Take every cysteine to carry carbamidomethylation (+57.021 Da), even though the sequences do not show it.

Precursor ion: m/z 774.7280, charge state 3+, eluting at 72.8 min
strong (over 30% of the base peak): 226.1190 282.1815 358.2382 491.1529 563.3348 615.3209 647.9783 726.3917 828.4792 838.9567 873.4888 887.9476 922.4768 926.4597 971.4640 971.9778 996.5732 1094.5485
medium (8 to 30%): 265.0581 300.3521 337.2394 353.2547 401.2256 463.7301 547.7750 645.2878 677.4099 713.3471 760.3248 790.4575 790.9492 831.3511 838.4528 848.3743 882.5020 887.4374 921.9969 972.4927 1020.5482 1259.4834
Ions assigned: 337.2394 (y3); 563.3348 (y5); 926.4597 (y8); 463.7301 (y8²⁺); 1094.5485 (y10); 547.7750 (y10²⁺); 726.3917 (y13²⁺); 971.4640 (y17²⁺); 282.1815 (b3); 828.4792 (y8-H3PO4); 996.5732 (y10-H3PO4); 677.4099 (y13-H3PO4²⁺); 790.4575 (y15-H3PO4²⁺); 922.4768 (y17-H3PO4²⁺); 226.1190 (PQ internal); 265.0581 (PS[+79.9663] internal); 358.2382 (PQK[+4.0251] internal); 491.1529 (PS[+79.9663]PE internal)
Top hit: LAPVPS[+79.9663]PEPQK[+4.0251]PAPVS[+79.9663]PESVK[+4.0251] (0.90)
Chemical formula: C98H154[2H]8N24O36P2 | Calculated monoisotopic mass: 2321.1561 Da | Error: +2.6 ppm | Explained intensity: 48% | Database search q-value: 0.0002 | Source protein: Chromosome alignment-maintaining phosphoprotein 1 (CHAMP1, Q96JM3) | Residues: 199-219 | Species: Homo sapiens | Residues the ladder does not order: L1-P3, P5-E8, P9-K11, P12-A13, P14-S16, P17-E18, S19-K21

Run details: Biological source: Homo sapiens. The sample: strain: Jurkat (CD22BBz CAR clone) co-incubated with NALM6; material: cells; time: 15 min co-incubation; extract: phosphopeptides (TiO2 and Fe-NTA enrichment); fraction: high pH fraction 6. Cleaved with trypsin. Instrument: Q Exactive HF-X (fragmentation by HCD).